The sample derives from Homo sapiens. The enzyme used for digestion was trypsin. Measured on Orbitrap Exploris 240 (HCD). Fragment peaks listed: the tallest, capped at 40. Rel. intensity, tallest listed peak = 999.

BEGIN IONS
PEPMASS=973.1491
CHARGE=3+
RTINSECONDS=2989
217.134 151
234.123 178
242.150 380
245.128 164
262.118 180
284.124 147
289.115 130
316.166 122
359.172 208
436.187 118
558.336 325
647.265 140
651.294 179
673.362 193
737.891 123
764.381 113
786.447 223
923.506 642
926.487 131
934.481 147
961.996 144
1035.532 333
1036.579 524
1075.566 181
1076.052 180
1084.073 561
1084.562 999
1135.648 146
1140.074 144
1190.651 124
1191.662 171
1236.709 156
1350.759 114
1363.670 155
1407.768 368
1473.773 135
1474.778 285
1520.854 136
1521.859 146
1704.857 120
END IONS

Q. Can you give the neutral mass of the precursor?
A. The calculation (m/z − 1.00728) × 3 returns 2916.425 Da.

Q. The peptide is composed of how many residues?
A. Its length is 27 residues.

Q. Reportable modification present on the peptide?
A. None to report.

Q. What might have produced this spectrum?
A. SVSSNFEPFATDDLGNTVIHLDQALAR (firm, 99%)

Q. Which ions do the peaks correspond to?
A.
923.51: y8
1084.07: y20++
1036.58: y9
1407.77: y13
1035.53: y19++
558.34: y5
786.45: y7
673.36: y6
262.12: int NF
234.12: int NF-CO
245.13: int PF
1236.71: y11
217.13: int PF-CO
1135.65: y10
1521.86: y14 isotope
962.00: y18++
1140.07: y21-NH3++
647.27: int PFATDD
1520.85: y14
926.49: y17++
289.12: int SSN
316.17: int PFA
1350.76: y12

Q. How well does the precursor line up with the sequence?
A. m/z calculated: 973.1491. Resulting error: 0.0 ppm.

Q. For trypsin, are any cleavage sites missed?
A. Missed sites: 0.